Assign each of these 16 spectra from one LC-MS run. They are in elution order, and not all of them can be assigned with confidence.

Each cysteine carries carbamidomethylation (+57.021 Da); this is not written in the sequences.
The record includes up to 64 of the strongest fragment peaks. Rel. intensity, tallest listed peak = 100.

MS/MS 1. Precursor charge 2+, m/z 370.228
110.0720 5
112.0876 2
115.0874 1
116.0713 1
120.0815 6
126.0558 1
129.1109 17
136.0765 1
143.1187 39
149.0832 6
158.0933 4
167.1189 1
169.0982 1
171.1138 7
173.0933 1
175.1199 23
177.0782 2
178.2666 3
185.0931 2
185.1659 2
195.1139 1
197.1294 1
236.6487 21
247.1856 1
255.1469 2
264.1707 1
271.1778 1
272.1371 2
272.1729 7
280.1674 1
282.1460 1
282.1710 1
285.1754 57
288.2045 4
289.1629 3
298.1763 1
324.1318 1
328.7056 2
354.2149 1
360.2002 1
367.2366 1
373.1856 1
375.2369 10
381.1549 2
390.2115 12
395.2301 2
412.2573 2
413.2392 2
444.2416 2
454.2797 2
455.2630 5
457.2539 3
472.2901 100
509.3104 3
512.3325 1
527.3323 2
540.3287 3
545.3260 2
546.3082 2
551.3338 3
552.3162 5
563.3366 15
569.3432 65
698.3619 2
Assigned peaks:
  112.0876 imm R-NH3
  143.1187 a2
  158.0933 y1-NH3
  167.1189 int(PP-CO)
  171.1138 b2
  175.1199 y1
  185.0931 int(PS)
  195.1139 int(PP)
  197.1294 int(VP)
  236.6487 y4(2+)
  271.1778 y2-NH3
  280.1674 int(PSI-H2O)
  282.1460 int(PPS)
  285.1754 y5(2+)
  288.2045 y2
  298.1763 int(PSI)
  375.2369 y3
  395.2301 int(PPSI)
  454.2797 y4-H2O
  455.2630 y4-NH3
  472.2901 y4
  551.3338 y5-H2O
  552.3162 y5-NH3
  569.3432 y5
Rank 1: AVPPSIR (confidence 85%); anything else (confidence 15%)
Elemental formula: C33H58N10O9 | Calculated monoisotopic mass: 738.4388 Da | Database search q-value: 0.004 | Protein match: Phosphate transport system permease protein PstA (pstA, Q2KCV6) | Residues whose order the peaks leave open: A1-V2

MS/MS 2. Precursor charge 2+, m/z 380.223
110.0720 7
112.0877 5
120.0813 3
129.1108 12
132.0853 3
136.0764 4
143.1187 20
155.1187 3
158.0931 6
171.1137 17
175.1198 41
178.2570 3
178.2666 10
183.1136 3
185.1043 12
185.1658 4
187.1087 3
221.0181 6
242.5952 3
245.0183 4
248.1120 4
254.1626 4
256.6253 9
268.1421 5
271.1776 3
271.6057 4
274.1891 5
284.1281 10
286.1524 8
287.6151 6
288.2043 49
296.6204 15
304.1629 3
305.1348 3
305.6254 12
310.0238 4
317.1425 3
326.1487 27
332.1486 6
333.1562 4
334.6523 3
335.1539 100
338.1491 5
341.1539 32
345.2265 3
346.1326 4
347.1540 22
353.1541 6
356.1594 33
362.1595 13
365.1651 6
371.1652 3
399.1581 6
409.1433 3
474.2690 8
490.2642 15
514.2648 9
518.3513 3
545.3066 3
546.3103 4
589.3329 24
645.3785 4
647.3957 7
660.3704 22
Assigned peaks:
  112.0877 imm R-NH3
  143.1187 a2
  158.0931 y1-NH3
  171.1137 b2
  175.1198 y1
  271.1776 y2-NH3
  288.2043 y2
  490.2642 y4
  589.3329 y5
  660.3704 y6
Rank 1: VAVSDIR (confidence 80%); anything else (confidence 20%)

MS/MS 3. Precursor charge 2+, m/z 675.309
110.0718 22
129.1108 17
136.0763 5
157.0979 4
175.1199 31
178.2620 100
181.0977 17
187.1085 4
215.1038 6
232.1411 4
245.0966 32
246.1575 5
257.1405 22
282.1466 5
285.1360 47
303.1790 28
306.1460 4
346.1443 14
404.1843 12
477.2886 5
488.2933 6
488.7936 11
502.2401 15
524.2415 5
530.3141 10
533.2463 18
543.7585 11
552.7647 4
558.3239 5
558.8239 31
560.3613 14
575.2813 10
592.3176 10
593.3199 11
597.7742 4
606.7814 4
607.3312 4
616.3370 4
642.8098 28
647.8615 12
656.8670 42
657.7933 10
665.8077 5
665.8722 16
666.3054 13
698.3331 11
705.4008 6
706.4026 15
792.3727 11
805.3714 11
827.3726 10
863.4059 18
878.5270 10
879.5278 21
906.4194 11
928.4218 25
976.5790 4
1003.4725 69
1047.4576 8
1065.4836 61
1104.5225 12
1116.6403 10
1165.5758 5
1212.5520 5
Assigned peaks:
  110.0718 imm H
  175.1199 y1
  257.1405 a2
  285.1360 b2
  404.1843 b3-H2O
  524.2415 y9-H2O(2+)
  533.2463 y9(2+)
  597.7742 y10-H2O(2+)
  606.7814 y10(2+)
  666.3054 parent-H2O(2+)
  698.3331 y6
  827.3726 y7
  928.4218 y8
  1065.4836 y9
  1212.5520 y10
Rank 1: HFHTETGMSFR (confidence 90%)
Elemental formula: C59H84N18O17S | Calculated monoisotopic mass: 1348.5983 Da | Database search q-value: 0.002 | Protein match: Probable transcriptional regulator protein, AraC family (RHE_PE00159, Q2K0F2) | Residues whose order the peaks leave open: T6-F10

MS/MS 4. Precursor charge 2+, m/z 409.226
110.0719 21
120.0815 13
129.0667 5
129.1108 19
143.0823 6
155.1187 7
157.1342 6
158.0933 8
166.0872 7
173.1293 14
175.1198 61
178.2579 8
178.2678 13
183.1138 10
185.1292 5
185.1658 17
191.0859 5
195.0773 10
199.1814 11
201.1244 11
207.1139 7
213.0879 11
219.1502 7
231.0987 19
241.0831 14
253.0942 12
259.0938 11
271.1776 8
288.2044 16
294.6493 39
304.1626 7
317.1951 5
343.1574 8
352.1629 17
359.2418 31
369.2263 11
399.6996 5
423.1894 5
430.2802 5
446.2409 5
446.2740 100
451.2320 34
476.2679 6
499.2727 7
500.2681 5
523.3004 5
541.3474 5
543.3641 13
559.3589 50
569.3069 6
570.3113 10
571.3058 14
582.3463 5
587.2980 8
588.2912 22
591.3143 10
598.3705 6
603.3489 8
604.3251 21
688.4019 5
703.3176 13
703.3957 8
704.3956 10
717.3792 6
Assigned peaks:
  158.0933 y1-NH3
  175.1198 y1
  231.0987 a2
  241.0831 b2-H2O
  259.0938 b2
  271.1776 y2-NH3
  288.2044 y2
  359.2418 y3
  446.2740 y4
  541.3474 y5-H2O
  559.3589 y5
  688.4019 y6
Rank 1: EELSALR (confidence 98%)
Elemental formula: C34H60N10O13 | Calculated monoisotopic mass: 816.4341 Da | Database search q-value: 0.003 | Protein match: Hypothetical conserved protein (RHE_PE00362, Q2K101) | Residues whose order the peaks leave open: none

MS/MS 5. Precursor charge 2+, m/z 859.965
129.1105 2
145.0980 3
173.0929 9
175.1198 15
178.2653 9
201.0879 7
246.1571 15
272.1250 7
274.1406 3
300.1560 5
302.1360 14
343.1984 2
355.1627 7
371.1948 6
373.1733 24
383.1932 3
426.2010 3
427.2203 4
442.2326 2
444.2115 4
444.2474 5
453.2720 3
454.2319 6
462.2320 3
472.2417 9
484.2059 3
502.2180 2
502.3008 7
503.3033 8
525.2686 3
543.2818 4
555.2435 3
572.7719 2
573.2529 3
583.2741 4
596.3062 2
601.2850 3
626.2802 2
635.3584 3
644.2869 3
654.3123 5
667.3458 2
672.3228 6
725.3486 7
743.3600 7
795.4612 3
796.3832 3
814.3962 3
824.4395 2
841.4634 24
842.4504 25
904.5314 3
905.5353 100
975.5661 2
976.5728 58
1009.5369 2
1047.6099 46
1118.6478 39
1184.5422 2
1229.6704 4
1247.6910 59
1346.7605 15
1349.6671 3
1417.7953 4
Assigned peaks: none
Rank 1: unidentified

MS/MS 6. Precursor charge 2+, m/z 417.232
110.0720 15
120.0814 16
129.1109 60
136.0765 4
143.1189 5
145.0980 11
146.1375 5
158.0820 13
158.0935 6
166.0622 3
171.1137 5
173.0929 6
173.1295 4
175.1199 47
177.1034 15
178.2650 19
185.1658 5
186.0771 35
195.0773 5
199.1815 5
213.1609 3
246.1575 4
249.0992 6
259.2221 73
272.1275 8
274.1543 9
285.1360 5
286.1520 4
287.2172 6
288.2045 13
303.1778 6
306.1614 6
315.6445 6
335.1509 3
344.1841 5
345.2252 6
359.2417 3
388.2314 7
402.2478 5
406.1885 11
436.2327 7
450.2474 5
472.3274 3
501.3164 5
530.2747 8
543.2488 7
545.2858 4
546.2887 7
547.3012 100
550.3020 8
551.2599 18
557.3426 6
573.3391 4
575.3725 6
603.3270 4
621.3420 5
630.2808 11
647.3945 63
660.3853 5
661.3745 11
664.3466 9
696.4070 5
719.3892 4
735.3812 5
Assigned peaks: none
Rank 1: unidentified

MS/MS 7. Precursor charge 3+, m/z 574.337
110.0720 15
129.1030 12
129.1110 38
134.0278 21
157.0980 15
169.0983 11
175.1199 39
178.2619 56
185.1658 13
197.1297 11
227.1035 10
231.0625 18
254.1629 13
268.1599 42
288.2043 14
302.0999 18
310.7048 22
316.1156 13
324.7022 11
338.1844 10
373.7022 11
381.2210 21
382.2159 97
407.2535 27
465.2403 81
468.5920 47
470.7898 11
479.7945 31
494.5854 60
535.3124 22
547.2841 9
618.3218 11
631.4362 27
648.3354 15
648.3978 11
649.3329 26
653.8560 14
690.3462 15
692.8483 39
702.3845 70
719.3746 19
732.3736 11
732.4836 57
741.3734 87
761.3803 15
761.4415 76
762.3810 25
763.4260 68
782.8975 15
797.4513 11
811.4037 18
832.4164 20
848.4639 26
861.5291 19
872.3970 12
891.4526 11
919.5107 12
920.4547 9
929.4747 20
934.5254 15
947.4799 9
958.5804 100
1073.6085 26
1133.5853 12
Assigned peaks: none
Rank 1: no reliable match

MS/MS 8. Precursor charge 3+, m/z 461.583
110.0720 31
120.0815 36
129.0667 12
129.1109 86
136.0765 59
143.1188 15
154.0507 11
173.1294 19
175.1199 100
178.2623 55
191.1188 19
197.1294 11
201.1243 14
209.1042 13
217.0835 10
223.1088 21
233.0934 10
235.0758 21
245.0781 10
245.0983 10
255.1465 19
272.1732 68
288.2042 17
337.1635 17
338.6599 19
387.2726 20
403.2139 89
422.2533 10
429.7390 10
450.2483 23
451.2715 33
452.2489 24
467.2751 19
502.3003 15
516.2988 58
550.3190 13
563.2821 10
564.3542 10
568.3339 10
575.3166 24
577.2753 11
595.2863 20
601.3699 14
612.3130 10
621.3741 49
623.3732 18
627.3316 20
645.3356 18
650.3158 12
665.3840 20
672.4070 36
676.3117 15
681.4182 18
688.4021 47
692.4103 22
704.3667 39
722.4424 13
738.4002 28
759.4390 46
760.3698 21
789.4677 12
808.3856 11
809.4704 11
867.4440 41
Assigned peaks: none
Rank 1: no confident match

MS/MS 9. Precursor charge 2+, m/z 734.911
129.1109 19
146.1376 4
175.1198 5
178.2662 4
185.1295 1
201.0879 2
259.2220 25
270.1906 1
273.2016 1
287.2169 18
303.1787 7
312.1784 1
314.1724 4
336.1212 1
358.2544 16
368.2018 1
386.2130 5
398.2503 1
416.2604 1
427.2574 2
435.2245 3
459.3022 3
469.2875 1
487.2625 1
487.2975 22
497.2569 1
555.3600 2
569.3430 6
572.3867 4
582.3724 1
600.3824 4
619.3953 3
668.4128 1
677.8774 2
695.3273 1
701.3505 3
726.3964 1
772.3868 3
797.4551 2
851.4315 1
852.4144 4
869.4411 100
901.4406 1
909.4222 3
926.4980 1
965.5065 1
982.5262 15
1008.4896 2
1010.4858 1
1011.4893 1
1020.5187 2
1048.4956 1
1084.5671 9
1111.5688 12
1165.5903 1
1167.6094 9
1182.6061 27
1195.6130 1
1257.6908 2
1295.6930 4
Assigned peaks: none
Rank 1: unassigned

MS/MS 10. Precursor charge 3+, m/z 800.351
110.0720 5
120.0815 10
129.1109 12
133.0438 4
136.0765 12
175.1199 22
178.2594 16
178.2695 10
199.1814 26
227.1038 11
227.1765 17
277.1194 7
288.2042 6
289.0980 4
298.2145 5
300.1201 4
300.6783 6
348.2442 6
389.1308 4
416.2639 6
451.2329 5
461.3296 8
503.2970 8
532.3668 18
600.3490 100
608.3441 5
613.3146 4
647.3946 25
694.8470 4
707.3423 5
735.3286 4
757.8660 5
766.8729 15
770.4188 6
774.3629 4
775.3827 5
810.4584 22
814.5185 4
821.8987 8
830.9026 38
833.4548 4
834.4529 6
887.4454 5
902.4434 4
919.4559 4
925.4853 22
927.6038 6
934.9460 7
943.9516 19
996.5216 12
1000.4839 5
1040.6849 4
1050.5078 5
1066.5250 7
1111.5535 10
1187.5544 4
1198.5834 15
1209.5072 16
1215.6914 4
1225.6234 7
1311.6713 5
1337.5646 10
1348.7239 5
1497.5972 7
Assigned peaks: none
Rank 1: unknown

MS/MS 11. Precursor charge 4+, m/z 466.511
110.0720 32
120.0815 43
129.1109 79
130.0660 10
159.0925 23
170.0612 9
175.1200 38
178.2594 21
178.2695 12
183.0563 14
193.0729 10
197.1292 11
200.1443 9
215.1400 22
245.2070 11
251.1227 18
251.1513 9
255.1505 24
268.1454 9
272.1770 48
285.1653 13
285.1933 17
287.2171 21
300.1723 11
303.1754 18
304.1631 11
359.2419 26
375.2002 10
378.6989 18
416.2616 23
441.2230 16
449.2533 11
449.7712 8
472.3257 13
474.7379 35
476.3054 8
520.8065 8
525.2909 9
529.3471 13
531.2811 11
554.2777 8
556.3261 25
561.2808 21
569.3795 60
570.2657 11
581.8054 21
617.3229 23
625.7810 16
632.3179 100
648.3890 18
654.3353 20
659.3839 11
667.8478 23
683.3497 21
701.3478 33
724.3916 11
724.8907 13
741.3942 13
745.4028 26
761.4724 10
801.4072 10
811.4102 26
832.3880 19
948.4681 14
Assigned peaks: none
Rank 1: no confident match

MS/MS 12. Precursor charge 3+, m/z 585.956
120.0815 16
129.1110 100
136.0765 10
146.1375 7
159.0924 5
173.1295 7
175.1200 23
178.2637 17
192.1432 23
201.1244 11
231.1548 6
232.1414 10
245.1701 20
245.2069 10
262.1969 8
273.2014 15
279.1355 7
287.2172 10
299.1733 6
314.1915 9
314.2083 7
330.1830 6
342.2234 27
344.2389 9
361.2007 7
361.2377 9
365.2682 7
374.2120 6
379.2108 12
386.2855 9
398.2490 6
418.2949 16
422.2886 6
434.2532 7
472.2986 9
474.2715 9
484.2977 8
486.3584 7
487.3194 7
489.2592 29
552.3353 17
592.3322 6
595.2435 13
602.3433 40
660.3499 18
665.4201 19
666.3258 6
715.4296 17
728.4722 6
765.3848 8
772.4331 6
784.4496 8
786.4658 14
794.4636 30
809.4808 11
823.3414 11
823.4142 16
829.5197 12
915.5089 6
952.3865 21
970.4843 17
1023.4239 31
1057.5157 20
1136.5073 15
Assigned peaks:
  159.0924 imm W
  175.1200 y1
  361.2007 y2
  489.2592 y3
  602.3433 y4
  715.4296 y5
  765.3848 y12(2+)
  786.4658 y6
  823.3414 b7-H2O
  915.5089 y7
  952.3865 b8-H2O
  1023.4239 b9-H2O
  1136.5073 b10-H2O
Rank 1: EPDDRPMEALIQWR (confidence 99%)
Elemental formula: C76H118N22O24S | Calculated monoisotopic mass: 1754.8410 Da | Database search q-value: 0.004 | Protein match: VOC domain-containing protein (RHE_PE00140, Q2K0D2) | Residues whose order the peaks leave open: E1-P2, D3-M7

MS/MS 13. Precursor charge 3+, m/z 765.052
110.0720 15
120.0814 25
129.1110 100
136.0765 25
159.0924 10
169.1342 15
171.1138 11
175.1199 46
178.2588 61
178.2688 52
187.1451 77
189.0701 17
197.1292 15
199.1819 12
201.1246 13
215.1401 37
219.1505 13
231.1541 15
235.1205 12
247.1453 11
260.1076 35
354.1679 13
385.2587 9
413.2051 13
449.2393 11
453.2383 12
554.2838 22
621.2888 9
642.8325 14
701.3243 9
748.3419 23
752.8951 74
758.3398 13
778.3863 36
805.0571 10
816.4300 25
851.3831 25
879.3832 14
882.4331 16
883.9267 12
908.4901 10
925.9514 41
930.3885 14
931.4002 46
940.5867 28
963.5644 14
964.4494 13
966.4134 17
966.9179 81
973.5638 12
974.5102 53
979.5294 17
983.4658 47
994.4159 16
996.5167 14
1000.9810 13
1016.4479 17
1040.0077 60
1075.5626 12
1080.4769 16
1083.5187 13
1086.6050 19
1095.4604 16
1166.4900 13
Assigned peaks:
  120.0814 imm F
  175.1199 y1
  187.1451 a2
  197.1292 b2-H2O
  215.1401 b2
  752.8951 y13(2+)
  882.4331 y16(2+)
  925.9514 y17(2+)
  983.4658 y18(2+)
  1040.0077 y19(2+)
Rank 1: TILDSGSDPAVLFRDEATTER (confidence 90%)
Elemental formula: C97H157N27O37 | Calculated monoisotopic mass: 2292.1234 Da | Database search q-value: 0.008 | Protein match: Probable cytochrome P450 hydroxylase protein (RHE_CH01585, Q2K9U9) | Residues whose order the peaks leave open: T1-I2, G6-D8, P9-E20

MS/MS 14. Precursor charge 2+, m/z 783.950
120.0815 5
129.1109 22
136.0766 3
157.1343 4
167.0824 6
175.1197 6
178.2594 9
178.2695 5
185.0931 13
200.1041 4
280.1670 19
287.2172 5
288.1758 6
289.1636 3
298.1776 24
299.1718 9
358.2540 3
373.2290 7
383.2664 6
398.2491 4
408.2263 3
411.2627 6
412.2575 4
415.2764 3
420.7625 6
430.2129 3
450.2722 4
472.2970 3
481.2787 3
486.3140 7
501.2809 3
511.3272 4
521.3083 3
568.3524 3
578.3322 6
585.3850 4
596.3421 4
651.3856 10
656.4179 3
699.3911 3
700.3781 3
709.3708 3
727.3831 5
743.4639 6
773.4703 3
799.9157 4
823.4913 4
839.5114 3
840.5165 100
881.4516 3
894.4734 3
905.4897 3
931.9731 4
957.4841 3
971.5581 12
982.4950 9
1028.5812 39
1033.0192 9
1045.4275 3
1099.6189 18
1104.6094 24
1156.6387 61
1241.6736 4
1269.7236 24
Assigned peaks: none
Rank 1: unknown

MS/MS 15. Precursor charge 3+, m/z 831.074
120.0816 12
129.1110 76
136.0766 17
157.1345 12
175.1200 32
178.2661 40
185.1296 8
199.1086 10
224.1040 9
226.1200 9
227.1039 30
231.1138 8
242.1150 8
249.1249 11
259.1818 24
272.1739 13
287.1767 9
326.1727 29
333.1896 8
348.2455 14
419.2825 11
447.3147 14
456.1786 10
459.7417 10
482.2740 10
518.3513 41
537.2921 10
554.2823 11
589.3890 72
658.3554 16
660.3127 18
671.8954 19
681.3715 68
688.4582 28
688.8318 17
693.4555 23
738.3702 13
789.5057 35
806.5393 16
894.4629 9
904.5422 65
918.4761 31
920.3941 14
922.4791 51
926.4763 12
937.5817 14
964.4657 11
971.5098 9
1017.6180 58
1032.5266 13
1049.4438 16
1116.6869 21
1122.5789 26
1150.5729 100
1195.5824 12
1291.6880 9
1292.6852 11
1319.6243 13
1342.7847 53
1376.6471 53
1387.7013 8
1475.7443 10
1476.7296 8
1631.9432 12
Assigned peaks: none
Rank 1: no reliable match

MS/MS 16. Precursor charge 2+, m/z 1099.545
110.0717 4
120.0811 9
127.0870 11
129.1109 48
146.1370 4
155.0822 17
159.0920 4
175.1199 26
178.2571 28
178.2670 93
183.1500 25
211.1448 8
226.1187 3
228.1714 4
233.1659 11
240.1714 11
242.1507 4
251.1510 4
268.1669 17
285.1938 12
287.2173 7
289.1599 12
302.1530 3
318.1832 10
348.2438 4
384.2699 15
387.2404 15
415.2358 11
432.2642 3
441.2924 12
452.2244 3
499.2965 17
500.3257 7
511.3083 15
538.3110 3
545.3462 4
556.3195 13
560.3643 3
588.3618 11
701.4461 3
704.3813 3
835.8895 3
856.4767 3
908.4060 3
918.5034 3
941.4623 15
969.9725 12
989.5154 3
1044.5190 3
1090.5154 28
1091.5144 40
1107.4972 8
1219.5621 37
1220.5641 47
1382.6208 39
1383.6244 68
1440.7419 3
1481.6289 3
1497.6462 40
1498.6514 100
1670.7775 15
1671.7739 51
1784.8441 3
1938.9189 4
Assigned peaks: none
Rank 1: none found

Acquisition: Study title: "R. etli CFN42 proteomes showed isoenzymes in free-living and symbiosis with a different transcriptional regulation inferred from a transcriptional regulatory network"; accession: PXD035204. Derived from Rhizobium etli CFN 42. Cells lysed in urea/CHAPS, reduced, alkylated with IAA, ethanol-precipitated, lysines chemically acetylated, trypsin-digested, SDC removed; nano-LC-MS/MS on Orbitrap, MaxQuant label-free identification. Experimental condition: strain: CFN42; material: bacteroids from root nodules; setting: symbiosis with Phaseolus vulgaris; time: 18 days post-inoculation. Cleaved with trypsin. Instrument used: LTQ. Fragmentation used: HCD.